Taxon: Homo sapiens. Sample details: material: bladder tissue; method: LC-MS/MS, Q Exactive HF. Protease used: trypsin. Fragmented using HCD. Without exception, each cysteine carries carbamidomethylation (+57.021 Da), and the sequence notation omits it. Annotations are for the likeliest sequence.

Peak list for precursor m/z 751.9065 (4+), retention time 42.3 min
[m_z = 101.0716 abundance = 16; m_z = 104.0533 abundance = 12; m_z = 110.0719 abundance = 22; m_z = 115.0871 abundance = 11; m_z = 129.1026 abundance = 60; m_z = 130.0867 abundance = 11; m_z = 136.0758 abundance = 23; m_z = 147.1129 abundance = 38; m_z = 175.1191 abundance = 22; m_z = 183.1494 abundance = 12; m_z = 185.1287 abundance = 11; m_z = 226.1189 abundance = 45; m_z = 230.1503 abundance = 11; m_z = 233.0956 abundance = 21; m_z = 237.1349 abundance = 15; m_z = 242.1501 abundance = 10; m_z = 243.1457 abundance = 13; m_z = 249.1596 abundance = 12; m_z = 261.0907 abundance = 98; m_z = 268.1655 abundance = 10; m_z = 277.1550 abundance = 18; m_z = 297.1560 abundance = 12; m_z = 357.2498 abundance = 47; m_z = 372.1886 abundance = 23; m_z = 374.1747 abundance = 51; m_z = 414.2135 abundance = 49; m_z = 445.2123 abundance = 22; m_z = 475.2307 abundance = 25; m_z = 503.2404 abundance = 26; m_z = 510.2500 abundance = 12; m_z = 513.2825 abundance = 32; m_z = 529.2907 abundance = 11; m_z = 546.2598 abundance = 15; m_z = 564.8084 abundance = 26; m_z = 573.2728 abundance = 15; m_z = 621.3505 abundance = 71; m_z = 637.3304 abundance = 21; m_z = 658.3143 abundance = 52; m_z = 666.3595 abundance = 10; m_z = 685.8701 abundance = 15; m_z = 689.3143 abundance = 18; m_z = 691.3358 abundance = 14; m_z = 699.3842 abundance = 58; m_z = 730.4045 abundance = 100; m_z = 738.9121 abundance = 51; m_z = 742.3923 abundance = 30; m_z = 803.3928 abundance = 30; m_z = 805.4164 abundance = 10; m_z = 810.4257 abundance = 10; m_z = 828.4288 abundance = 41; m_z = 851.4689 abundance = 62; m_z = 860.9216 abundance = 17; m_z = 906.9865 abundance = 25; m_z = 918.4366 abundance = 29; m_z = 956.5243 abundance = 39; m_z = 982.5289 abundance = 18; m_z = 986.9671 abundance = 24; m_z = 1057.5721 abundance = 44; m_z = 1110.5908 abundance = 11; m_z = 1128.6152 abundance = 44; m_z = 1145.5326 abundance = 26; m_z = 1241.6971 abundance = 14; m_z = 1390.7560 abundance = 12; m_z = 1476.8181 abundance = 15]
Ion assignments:
y1 147.1129
y9 982.5289
y10 1110.5908
y14 1476.8181
y14 2+ 738.9121
y16 2+ 851.4689
b2 243.1457
b3 372.1886
b6 637.3304
b8 805.4164
y1-H2O 129.1026
y1-NH3 130.0867
y14-NH3 2+ 730.4045
y17-NH3 2+ 906.9865
b2-NH3 226.1189
int. PVA 268.1655
int. PAQ 297.1560
int. PAQQLQ 666.3595
imm(Q) 101.0716
Peptide call: NKEPPAPAQQLQPQPVAVQGPEPARVEK with an M+1 precursor (fairly high, 90%)
Modifications: none
Observed mass: 3003.597 Da (M+1 peak)
Order not shown by the fragments: N1-K2, P4-A6, P7-A8, Q9-Q12, P13-Q14, P15-V18, G20-E27